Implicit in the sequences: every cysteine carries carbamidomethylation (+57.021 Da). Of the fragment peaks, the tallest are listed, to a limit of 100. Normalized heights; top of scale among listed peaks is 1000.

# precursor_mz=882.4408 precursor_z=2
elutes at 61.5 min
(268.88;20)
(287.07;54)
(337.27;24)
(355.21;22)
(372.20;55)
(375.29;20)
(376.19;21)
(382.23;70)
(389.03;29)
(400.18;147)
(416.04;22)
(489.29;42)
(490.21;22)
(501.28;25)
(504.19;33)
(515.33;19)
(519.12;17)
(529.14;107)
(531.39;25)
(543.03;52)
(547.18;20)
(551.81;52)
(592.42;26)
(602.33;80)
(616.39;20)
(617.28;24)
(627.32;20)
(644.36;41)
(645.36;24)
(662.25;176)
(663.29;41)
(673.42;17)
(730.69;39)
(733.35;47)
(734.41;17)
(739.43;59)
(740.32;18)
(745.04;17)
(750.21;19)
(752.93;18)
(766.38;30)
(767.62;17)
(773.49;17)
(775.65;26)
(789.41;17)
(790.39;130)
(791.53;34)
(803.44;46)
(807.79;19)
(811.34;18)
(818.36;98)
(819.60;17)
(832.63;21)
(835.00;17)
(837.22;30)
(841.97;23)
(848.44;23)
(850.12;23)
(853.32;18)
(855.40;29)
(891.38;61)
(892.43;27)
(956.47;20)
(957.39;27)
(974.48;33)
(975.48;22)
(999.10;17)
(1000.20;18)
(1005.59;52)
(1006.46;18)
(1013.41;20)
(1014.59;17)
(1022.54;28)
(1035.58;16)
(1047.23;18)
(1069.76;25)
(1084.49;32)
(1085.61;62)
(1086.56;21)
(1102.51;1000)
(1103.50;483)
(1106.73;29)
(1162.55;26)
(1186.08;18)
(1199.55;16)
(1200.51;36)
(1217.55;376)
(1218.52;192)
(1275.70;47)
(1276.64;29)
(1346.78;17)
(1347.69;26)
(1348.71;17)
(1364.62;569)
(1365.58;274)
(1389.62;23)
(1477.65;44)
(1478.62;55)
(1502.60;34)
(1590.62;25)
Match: SAGAIFDPNTGMLNLSR
Certainty: 99%
Elemental formula: C75H122N22O25S | Mass error: -0.1 ppm | Matched intensity: 77% | Bond coverage: 13 of 16 | Protein match: MEX67-like NTF2-like domain-containing protein (TCDM_04475, V5BQG4) | Protein positions: 86-102 | Species: Trypanosoma cruzi | Measured neutral mass: 1762.867 Da
Ion assignments:
m/z 1102.51: y10
m/z 1364.62: y12
m/z 1103.50: y10 isotope
m/z 1217.55: y11
m/z 1365.58: y12 isotope
m/z 1218.52: y11 isotope
m/z 662.25: b7
m/z 400.18: b5
m/z 790.39: y7
m/z 529.14: b6-H2O
m/z 602.33: y5
m/z 382.23: b5-H2O
m/z 891.38: y8
m/z 739.43: y13(2+)
m/z 372.20: a5
m/z 287.07: b4
m/z 1005.59: y9
m/z 551.81: y10(2+)
m/z 733.35: y6
m/z 1275.70: b13
m/z 803.44: y15(2+)
m/z 1477.65: y13
m/z 489.29: y4
m/z 663.29: b7 isotope
m/z 644.36: b7-H2O
m/z 1200.51: y11-NH3
m/z 791.53: y7 isotope
m/z 1502.60: b15
m/z 974.48: b10
m/z 1084.49: y10-H2O
m/z 855.40: b9-H2O
m/z 1276.64: b13 isotope
m/z 892.43: y8 isotope
m/z 957.39: b10-NH3
m/z 1162.55: b12
m/z 1347.69: y12-NH3
m/z 1389.62: b14
m/z 975.48: b10 isotope
m/z 1013.41: b11-H2O
m/z 1006.46: y9 isotope
m/z 734.41: y6 isotope
m/z 1348.71: y12-NH3 isotope

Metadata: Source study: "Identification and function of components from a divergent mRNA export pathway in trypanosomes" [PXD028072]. The sample material stems from Trypanosoma cruzi Dm28c. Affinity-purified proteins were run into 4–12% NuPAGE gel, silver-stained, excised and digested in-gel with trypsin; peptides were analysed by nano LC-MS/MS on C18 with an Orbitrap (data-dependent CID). The peptides result from digestion with trypsin. Mass spectrometer: LTQ Orbitrap XL ETD. Fragments were measured at unit resolution, so match them within 0.5 m/z.